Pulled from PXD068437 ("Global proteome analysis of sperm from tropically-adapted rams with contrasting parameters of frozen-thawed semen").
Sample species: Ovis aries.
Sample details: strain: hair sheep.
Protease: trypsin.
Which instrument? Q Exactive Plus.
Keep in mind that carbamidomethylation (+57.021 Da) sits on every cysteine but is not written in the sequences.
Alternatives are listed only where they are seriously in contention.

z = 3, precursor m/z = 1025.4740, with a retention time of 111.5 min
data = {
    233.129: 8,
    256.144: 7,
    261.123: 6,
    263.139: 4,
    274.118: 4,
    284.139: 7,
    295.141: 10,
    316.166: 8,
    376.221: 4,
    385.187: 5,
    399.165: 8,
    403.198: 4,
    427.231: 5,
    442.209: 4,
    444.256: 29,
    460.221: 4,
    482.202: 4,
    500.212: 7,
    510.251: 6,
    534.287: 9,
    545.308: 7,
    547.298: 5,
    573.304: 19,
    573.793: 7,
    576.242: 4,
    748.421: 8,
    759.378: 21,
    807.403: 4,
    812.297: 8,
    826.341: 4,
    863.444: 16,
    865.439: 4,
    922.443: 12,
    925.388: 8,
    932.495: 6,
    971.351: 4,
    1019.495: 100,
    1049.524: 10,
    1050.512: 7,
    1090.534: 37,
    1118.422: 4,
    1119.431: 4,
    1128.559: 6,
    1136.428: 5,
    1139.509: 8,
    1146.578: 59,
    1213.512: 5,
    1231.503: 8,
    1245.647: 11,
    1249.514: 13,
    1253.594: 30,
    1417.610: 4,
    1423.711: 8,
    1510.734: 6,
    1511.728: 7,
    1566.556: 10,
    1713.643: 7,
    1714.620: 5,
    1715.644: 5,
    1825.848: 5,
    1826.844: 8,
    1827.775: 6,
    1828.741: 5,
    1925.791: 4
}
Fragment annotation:
- int. PY-CO, 233.129
- int. PY, 261.123
- int. PAF, 316.166
- int. PAFS, 403.198
- y4-NH3, 427.231
- y4, 444.256
- int. PAFSG, 460.221
- y8++, 510.251
- y5, 573.304
- int. PYWE, 576.242
- y6, 759.378
- y7, 922.443
- b9-H2O, 971.351
- y8, 1019.495
- y9, 1090.534
- b10-H2O, 1118.422
- b10-H2O isotope, 1119.431
- b10, 1136.428
- b11-H2O, 1231.503
- b11, 1249.514
- y10, 1253.594
- b13, 1417.610
- y12, 1423.711
- y13, 1510.734
- y13 isotope, 1511.728
Ranking:
#1 EAGTSYGCYFIPAFSGLYAPYWEPTAR 90%
Modified residues: only the fixed ones
Molecular formula: C145H196N32O41S
Bond coverage: 12 of 26
Protein match: Glycerol kinase 2 (GK2, A0AC11B6S9)
Organism: Ovis aries
Order taken from the database: E1-F10, P12-A13, G16-L17, P24-R27